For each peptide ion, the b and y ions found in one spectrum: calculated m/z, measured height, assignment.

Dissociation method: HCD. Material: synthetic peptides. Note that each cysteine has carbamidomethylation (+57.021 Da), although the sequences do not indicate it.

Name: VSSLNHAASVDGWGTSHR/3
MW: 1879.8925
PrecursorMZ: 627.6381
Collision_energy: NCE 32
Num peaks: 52
156.593 1 y_2++
175.119 12 y_1
187.108 14 b_2
200.109 1 y_3++
250.632 2 y_4++
274.140 1 b_3
279.143 7 y_5++
312.178 6 y_2
319.666 1 b_6++
355.185 1 b_7++
372.183 7 y_6++
387.224 1 b_4
390.704 1 b_8++
399.210 13 y_3
400.694 12 y_7++
434.220 2 b_9++
458.207 7 y_8++
483.754 1 b_10++
500.258 17 y_4
501.267 3 b_5
507.741 1 y_9++
541.267 2 b_11++
551.257 1 y_10++
557.279 100 y_5
569.778 1 b_12++
586.776 1 y_11++
622.294 3 y_12++
638.326 5 b_6
662.818 1 b_13++
690.824 9 y_13++
691.328 7 b_14++
709.363 8 b_7
743.358 13 y_6
747.845 6 y_14++
780.400 10 b_8
800.380 30 y_7
804.387 3 y_15++
847.903 14 y_16++
853.898 1 b_17++
867.432 14 b_9
891.419 22 y_17++
915.407 28 y_8
966.500 3 b_10
1014.475 3 y_9
1081.527 6 b_11
1101.507 6 y_10
1138.549 14 b_12
1172.544 8 y_11
1243.581 6 y_12
1324.628 1 b_13
1380.640 1 y_13
1381.650 1 b_14

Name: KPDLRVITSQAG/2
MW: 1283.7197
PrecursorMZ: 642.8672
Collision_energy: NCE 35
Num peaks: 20
147.076 36 y_2
226.155 31 b_2
275.135 7 y_3
341.182 17 b_3
362.167 5 y_4
411.763 8 b_7++
462.287 10 b_8++
463.215 4 y_5
505.803 32 b_9++
569.833 55 b_10++
605.351 29 b_11++
610.367 10 b_5
709.436 10 b_6
822.520 20 b_7
831.468 9 y_8
923.567 7 b_8
944.552 81 y_9
1059.579 32 y_10
1138.658 23 b_10
1156.632 100 y_11

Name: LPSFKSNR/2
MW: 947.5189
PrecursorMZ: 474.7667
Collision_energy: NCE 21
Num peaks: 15
175.119 3 y_1
211.144 9 b_2
298.176 3 b_3
326.182 1 y_5++
369.698 24 y_6++
376.194 7 y_3
418.225 100 y_7++
445.245 3 b_4
504.289 7 y_4
573.340 3 b_5
651.357 5 y_5
660.372 1 b_6
738.389 22 y_6
774.414 1 b_7
835.442 6 y_7